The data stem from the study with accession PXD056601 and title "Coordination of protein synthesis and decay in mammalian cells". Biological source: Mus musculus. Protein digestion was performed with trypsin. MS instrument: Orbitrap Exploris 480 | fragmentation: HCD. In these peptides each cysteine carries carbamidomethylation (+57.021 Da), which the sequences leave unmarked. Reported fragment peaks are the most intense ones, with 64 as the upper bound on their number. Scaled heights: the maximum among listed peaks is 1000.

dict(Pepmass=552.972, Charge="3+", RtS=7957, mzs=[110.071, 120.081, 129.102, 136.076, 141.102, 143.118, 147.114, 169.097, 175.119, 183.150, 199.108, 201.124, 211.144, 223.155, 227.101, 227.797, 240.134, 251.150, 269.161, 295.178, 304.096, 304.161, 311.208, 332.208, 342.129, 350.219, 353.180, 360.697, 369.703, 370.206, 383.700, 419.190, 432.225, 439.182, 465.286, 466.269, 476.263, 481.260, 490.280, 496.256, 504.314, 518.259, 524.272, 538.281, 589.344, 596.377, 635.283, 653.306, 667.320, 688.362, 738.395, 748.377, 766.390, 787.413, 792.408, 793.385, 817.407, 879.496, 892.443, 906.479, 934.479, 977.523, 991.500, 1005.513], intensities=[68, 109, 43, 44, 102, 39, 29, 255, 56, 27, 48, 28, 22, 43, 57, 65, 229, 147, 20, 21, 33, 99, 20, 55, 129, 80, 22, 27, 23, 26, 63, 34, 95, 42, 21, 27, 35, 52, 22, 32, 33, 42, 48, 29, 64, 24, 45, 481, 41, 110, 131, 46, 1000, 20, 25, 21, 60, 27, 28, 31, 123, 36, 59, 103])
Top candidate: QQLLLMLEGLVDER (prob. 0.90)
Monoisotopic mass: 1655.8916 Da
Matched intensity: 10%
Source protein: Myomegalin (Pde4dip, Q80YT7)
Residues: 859-872
Observed mass: 1655.894 Da
Stretches of unproven order: Q1-L3, M6-L7, G9-L10
Explained peaks: 688.362 = y6 | 304.161 = y2 | 817.407 = y7 | 175.119 = y1 | 518.259 = y4 | 419.190 = y3 | 466.269 = b4-17 | 370.206 = b3 | 596.377 = b5 | 353.180 = b3-17 | 465.286 = b4-18